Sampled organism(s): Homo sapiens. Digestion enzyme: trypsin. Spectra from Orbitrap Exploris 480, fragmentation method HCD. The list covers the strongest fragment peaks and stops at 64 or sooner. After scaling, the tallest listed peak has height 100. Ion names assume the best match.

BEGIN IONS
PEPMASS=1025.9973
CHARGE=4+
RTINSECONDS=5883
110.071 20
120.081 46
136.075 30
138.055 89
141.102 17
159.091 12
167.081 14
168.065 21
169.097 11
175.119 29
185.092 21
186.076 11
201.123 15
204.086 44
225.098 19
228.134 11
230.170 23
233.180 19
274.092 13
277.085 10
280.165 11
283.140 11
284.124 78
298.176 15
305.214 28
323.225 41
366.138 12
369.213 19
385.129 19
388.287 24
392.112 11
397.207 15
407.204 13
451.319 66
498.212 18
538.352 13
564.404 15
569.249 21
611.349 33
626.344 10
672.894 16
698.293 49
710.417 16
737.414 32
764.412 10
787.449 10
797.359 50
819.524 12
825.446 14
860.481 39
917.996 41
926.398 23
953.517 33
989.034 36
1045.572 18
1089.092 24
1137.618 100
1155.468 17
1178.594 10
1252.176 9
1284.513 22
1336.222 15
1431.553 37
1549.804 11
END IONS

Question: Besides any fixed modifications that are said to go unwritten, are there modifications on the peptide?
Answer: Yes. Modification list: carbamidomethylation on C3, oxidation on M12, a TMTpro tag on K27, carbamidomethylation on C30 and a TMTpro tag on K31.

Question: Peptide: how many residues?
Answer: Number of residues: 31.

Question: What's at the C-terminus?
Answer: Lysine [K].

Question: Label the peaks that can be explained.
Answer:
ion	m/z
y(1)	451.319
y(2)	611.349
y(3)	710.417
y(4)	825.446
y(6) 2+	672.894
y(7) 2+	737.414
y(9) 2+	860.481
y(10) 2+	917.996
y(11) 2+	953.517
y(12) 2+	989.034
y(13) 2+	1045.572
y(14) 2+	1089.092
y(15) 2+	1137.618
b(2)	225.098
b(3)	385.129
b(4)	498.212
b(5)	569.249
b(6)	698.293
b(7)	797.359
b(8)	926.398
b(10)	1155.468
b(11)	1284.513
b(12)	1431.553
internal PA-CO	141.102
internal PS-H2O	167.081
internal PA	169.097
internal PS	185.092
internal SL	201.123
internal EM[Oxidation]	277.085
internal LPS-H2O	280.165
internal PAD	284.124
internal LPS	298.176
internal PSLA	369.213
internal DEM[Oxidation]	392.112
internal PADL	397.207
internal ESK[TMTpro]D	764.412
Imm-H	110.071
Imm-F	120.081
tag ion	305.214

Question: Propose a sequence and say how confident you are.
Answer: SHC[Carbamidomethyl]IAEVENDEM[Oxidation]PADLPSLAADFVESK[TMTpro]DVC[Carbamidomethyl]K[TMTpro] (very likely); alternatively SHC[Carbamidomethyl]IAEVENDEMP[Oxidation]ADLPSLAADFVESK[TMTpro]DVC[Carbamidomethyl]K[TMTpro] (long shot)
Same sequence; the site is what is uncertain.